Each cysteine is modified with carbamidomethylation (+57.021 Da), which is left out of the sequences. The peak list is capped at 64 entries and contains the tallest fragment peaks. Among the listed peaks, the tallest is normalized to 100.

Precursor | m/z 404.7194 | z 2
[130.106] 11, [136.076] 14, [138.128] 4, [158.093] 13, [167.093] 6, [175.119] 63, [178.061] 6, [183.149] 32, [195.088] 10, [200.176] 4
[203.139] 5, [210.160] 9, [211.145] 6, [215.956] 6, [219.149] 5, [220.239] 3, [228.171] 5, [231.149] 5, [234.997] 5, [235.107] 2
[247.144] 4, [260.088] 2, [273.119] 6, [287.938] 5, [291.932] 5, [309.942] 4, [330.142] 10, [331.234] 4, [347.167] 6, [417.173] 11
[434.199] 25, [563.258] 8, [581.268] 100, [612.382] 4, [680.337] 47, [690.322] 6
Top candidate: KVFSGDR
Estimated confidence: confident
Formula: C35H57N11O11
Monoisotopic mass: 807.4239 Da
Precursor error: +0.4 ppm
Intensity explained: 71%
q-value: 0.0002
Precursor neutral mass: 807.424 Da
Residues whose order the peaks leave open: G5-D6
Explained peaks:
158.093	y1-NH3
175.119	y1
200.176	a2
210.160	b2-H2O
211.145	b2-NH3
219.149	internal VF-CO
228.171	b2
235.107	internal FS
247.144	internal VF
260.088	internal SGD
273.119	y2-NH3
330.142	y3-NH3
347.167	y3
417.173	y4-NH3
434.199	y4
563.258	y5-H2O
581.268	y5
680.337	y6

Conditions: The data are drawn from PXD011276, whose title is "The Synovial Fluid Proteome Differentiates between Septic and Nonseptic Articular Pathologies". Species: Equus caballus. Digest: trypsin. The instrument used was Q Exactive.